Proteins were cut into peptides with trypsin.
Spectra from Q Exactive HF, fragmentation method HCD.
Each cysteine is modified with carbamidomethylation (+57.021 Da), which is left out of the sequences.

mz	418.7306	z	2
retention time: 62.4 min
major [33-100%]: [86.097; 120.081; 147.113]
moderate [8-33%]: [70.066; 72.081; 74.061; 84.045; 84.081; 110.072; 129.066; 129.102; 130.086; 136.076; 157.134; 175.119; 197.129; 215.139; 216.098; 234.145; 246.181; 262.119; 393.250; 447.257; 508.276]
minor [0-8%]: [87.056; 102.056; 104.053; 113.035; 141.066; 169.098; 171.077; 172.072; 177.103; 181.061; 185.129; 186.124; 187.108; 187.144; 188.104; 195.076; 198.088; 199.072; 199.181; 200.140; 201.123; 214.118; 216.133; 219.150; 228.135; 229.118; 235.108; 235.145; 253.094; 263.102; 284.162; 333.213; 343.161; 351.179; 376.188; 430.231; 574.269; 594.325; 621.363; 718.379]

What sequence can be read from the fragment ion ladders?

The precursor at m/z 418.7306 with charge 2+ has a neutral mass of 835.447 Da.

y series read C-terminus first; origin at water plus a proton (19.018):
y1 147.113: +128.095 = K
y2 246.181: +99.068 = V
y3 393.250: +147.069 = F
y4 508.276: +115.026 = D
y5 621.363: +113.087 = L/I
Gap from the last y ion to MH+: 215.09 = a gap (could be N + T, or Q + S, in either order)

What the steps support is [gap 215.09]LDFVK; they leave the rest open. Leu and Ile weigh the same, so both are written L.

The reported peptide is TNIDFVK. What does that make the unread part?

TN accounts for the 215.09 gap (calc. 215.091).
The peptide's calculated mass is 835.444 Da.

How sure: very high
Identified fragments:
  72.081 imm. V
  74.061 a_1
  84.081 imm. K-NH3
  86.097 imm. L/I
  87.056 imm. N
  120.081 imm. F
  129.102 y_1-H2O
  130.086 y_1-NH3
  147.113 y_1
  188.104 a_2
  198.088 b_2-H2O
  199.072 b_2-NH3
  200.140 internal NI-CO
  201.123 internal ID-CO
  216.098 b_2
  228.135 internal NI
  229.118 internal ID
  235.108 internal DF-CO
  246.181 y_2
  263.102 internal DF
  343.161 internal NID
  376.188 internal IDF
  393.250 y_3
  508.276 y_4
  621.363 y_5
  718.379 y_6-NH3